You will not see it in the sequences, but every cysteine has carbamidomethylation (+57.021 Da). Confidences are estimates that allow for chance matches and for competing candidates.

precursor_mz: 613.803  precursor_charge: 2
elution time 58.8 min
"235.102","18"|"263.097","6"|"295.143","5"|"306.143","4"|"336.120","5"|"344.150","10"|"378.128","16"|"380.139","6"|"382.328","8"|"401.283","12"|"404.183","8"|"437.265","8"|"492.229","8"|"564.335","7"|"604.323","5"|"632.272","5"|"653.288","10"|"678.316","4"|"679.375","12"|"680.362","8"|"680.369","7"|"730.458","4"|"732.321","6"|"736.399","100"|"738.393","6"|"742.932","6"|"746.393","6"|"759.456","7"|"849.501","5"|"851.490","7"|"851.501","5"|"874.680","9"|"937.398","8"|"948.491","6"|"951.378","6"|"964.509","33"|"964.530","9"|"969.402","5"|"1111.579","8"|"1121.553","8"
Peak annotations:
- 401.28: y3
- 679.38: y5
- 736.40: y6
- 964.51: y8
- 1111.58: y9
- 378.13: b3
- 336.12: internal GDY
ID: DFDLGDYLIR
Confidence in the match: 0.99
Bond coverage: 6 of 9
Protein match: ABC transporter ATP-binding protein (NEF87_000986, A0ABY6HQ73)
Residues: 36-45
Protein's organism: Candidatus Lokiarchaeum
Residues the ladder does not order: D6-Y7, L8-R10

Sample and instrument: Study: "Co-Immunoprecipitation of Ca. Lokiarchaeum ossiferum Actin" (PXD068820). The sample was taken from Candidatus Lokiarchaeum ossiferum. Sample details: material: formaldehyde-crosslinked cell lysate; treatment: anti-Lokiactin antibody pull-down; extract: immunoprecipitation, on-bead digest. Peptides were generated by digestion with trypsin. Data were collected on timsTOF HT.